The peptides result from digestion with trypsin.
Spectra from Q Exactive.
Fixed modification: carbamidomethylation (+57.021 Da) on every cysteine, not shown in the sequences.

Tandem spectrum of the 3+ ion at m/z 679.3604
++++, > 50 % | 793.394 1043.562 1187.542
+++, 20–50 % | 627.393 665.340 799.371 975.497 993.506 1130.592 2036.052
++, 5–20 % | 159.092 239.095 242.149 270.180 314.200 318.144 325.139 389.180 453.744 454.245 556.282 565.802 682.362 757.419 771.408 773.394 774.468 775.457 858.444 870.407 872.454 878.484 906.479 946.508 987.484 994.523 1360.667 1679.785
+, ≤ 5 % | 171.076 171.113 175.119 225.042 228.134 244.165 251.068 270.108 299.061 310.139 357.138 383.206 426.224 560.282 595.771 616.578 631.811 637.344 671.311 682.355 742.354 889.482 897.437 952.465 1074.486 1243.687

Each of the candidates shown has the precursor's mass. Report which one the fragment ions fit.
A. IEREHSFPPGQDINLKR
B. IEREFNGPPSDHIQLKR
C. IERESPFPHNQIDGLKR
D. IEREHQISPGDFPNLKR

The answer is IEREHQISPGDFPNLKR, option D.

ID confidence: very high
Fragment annotation:
| m/z | ion |
|---|---|
| 175.119 | y1 |
| 228.134 | internal NL |
| 242.149 | internal QI |
| 270.108 | internal PGD |
| 314.200 | y5(2+) |
| 357.138 | internal SPGD |
| 453.744 | b7(2+) |
| 565.802 | y10(2+) |
| 627.393 | y5 |
| 631.811 | b11(2+) |
| 637.344 | a5 |
| 665.340 | b5 |
| 774.468 | y6 |
| 793.394 | b6 |
| 872.454 | y7-NH3 |
| 878.484 | a7 |
| 889.482 | y7 |
| 906.479 | b7 |
| 946.508 | y8 |
| 975.497 | b8-H2O |
| 993.506 | b8 |
| 1043.562 | y9 |
| 1130.592 | y10 |
| 1243.687 | y11 |